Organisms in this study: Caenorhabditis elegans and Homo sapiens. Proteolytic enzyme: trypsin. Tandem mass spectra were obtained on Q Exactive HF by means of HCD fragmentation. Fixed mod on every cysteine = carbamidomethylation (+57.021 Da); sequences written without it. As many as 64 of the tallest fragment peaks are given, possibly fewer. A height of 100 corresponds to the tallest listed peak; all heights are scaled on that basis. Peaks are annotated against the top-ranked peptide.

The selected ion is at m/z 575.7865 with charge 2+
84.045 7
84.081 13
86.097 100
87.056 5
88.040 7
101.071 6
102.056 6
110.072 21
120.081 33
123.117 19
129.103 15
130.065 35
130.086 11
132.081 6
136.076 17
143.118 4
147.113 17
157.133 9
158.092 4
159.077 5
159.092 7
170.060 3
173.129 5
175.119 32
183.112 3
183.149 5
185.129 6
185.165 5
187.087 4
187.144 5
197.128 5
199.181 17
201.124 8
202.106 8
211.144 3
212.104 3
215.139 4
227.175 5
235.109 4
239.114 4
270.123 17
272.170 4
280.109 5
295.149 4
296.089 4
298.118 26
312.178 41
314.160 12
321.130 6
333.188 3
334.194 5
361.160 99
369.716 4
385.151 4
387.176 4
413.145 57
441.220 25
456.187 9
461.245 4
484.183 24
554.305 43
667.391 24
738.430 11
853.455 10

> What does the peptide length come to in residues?
9 residues in total.

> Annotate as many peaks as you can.
y1 +R = 175.119, y2 +H = 312.178, y3 +E = 441.220, y4 +L = 554.305, y5 +L = 667.391, y5^2 = 334.194, y6 +A = 738.430, y6^2 = 369.716, y7 +D = 853.455, b2 +[Gln->pyro-Glu]-QW = 298.118, b3 +D = 413.145, b4 +A = 484.183, y1-NH3 = 158.092, y2-NH3 = 295.149, b2-H2O = 280.109, a1 = 84.045, a2 = 270.123, a3 = 385.151, a4 = 456.187, internal AL-CO = 157.133, internal AL = 185.129, internal LL-CO = 199.181, internal LL = 227.175, Imm-L/I = 86.097, Imm-D = 88.040, Imm-Q = 101.071, Imm-E = 102.056, Imm-H = 110.072, Imm-W = 159.092

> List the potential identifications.
1. [Gln->pyro-Glu]-QWDALLEHR | firm